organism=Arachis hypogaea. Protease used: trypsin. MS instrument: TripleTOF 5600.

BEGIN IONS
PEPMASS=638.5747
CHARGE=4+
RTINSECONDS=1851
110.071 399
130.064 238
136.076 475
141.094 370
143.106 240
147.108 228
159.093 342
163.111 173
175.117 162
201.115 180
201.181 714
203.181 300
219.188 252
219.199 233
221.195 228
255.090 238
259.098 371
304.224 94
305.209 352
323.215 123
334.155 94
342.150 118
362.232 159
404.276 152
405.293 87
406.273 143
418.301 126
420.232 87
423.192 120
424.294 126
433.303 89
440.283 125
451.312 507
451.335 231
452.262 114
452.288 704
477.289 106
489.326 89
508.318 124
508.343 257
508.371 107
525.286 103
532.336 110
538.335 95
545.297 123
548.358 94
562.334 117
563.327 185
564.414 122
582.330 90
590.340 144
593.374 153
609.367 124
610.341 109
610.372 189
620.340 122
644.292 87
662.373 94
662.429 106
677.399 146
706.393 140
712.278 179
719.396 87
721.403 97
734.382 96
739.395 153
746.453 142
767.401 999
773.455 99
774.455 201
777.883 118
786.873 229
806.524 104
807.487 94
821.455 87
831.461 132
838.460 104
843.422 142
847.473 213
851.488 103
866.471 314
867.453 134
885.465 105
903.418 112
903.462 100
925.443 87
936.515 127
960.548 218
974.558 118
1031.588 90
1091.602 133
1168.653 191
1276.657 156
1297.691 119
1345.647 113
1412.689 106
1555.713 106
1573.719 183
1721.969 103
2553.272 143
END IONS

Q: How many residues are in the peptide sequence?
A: 16 residues in total.

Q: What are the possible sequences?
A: (+304.21)-FWEVIC(+57.02)DEHGIDHTGK(+304.21), 0.99

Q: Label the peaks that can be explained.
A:
110.071 → H immonium
159.093 → W immonium
424.294 → a1+
451.312 → y1+
452.288 → b1+
508.343 → y2+
610.372 → a2+
620.340 → b2-H2O+
739.395 → a3+
746.453 → y4+
767.401 → b3+
777.883 → y11-H2O++
786.873 → y11++
843.422 → y12++
866.471 → b4+
903.418 → b12++
974.558 → y6+
1031.588 → y7+
1168.653 → y8+
1297.691 → y9+
1412.689 → y10+
1555.713 → y11-NH3+